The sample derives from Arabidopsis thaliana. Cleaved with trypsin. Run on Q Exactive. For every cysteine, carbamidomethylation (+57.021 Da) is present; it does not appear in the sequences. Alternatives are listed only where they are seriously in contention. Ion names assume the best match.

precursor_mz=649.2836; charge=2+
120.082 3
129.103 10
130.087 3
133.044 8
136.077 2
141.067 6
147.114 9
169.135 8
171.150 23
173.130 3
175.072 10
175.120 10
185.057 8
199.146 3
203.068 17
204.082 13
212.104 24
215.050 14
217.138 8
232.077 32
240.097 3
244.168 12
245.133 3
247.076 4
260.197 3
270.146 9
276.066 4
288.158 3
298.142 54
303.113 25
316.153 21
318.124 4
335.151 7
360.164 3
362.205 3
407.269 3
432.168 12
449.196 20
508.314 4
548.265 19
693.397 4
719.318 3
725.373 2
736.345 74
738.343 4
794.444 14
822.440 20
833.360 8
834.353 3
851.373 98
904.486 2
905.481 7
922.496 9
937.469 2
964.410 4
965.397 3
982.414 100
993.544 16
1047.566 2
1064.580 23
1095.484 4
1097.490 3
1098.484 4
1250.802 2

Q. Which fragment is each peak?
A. 982.414 [y8], 851.373 [y7], 736.345 [y6], 298.142 [b3-H2O], 316.153 [b3], 449.196 [y3], 548.265 [y4], 203.068 [b2], 432.168 [y3-NH3], 175.072 [a2], 175.120 [y1], 217.138 [internal IM-CO], 133.044 [Imm-C(cam)], 833.360 [y7-H2O], 185.057 [b2-H2O], 335.151 [y2], 318.124 [y2-NH3], 964.410 [y8-H2O], 247.076 [internal MD], 834.353 [y7-NH3], 288.158 [a3], 965.397 [y8-NH3], 360.164 [y6-NH3²⁺], 245.133 [internal IM], 719.318 [y6-NH3]

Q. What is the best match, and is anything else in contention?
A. DSIMDSTVNCR
Match confidence: confident, 99%

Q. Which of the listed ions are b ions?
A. b2 and b3.

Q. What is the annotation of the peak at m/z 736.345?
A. The ion y6 accounts for m/z 736.345: the last 6 residues (STVNCR), charge 1+.